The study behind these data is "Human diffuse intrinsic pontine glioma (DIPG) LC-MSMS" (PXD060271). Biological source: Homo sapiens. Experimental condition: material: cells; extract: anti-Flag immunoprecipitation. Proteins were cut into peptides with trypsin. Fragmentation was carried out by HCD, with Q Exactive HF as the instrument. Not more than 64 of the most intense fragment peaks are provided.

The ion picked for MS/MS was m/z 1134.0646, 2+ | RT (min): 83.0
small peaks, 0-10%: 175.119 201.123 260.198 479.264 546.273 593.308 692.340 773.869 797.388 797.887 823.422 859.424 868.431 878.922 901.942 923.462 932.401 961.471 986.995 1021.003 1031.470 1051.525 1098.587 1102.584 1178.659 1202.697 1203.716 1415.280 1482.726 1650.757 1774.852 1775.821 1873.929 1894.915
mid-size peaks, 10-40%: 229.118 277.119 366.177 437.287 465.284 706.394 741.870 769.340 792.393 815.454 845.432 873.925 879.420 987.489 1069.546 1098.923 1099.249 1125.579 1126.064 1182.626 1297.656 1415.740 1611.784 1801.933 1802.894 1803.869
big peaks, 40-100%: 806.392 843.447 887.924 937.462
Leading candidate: VEHINLHPELDGQEYVVEF
Chance of being right: 99%
Modifications: none
Elemental formula: C103H151N25O33
Calculated monoisotopic mass: 2266.0906 Da
Intensity explained: 58%
Backbone bonds with an ion: 15 of 18
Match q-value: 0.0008
From protein: DNA topoisomerase 1 (TOP1, P11387)
Location: 509-527
Precursor neutral mass: 2266.115 Da
Cleavage: one end was not made by the enzyme
Interpreted peaks: 201.123 -> a2, 229.118 -> b2, 277.119 -> y2-H2O, 366.177 -> b3, 479.264 -> b4, 593.308 -> b5, 706.394 -> b6, 741.870 -> b13++, 797.388 -> b14-H2O++, 797.887 -> b14-NH3++, 806.392 -> b14++, 815.454 -> a7, 843.447 -> b7, 878.922 -> b15-H2O++, 879.420 -> b15-NH3++, 887.924 -> b15++, 923.462 -> b8-NH3, 937.462 -> b16++, 986.995 -> b17++, 987.489 -> b17++ iso1, 1051.525 -> b18++, 1069.546 -> b9, 1182.626 -> b10, 1297.656 -> b11, 1482.726 -> b13, 1611.784 -> b14, 1774.852 -> b15, 1873.929 -> b16